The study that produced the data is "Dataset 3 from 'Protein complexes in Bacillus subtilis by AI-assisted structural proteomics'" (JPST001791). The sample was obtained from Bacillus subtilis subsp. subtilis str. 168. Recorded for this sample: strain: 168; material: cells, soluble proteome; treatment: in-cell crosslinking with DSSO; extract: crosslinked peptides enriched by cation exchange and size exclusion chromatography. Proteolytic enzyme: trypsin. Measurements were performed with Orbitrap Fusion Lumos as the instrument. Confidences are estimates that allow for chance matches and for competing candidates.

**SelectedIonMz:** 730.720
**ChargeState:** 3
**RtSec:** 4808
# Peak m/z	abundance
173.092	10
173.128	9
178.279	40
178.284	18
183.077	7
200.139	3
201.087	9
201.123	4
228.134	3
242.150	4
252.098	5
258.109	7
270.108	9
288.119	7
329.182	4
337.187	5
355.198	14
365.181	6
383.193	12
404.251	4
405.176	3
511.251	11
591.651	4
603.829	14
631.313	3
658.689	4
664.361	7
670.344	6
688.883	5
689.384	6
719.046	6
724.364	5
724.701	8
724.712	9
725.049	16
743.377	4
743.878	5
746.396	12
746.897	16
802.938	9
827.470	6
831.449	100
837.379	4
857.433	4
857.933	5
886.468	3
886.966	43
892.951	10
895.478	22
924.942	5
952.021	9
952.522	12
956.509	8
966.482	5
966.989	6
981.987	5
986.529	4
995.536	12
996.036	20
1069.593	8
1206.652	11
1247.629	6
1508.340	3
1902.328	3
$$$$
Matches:
1. EASLQGLDAVHLEFLYGSIK - almost certain
Formula: C100H156N24O31; Calculated monoisotopic mass: 2189.1368 Da; Explained intensity: 68%; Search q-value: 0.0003; Protein: 2-dehydropantoate 2-reductase (panE, O34661); Order taken from the database: E1-A2, A9-V10, F14-Y16, G17-K20
Peak annotations:
831.449  y15 2+
886.966  y16-NH3 2+
895.478  y16 2+
996.036  y18 2+ 13C
725.049  prec-NH3 3+
746.897  y13 2+ 13C
603.829  y10 2+
746.396  y13 2+
995.536  y18 2+
383.193  b4-H2O
952.522  y17 2+ 13C
1206.652  y10
511.251  b5-H2O
173.092  a2
270.108  b3-H2O
201.087  b2
802.938  y14 2+
952.021  y17 2+
173.128  int(SL-CO)
724.712  prec-H2O 3+
1069.593  y9
956.509  y8
288.119  b3
183.077  b2-H2O
827.470  y7
689.384  y12 2+ 13C
688.883  y12 2+
966.482  b10-H2O
242.150  int(LQ)
404.251  y4
201.123  int(SL)
986.529  y18-H2O 2+
329.182  int(SLQ)
886.468  y16-H2O 2+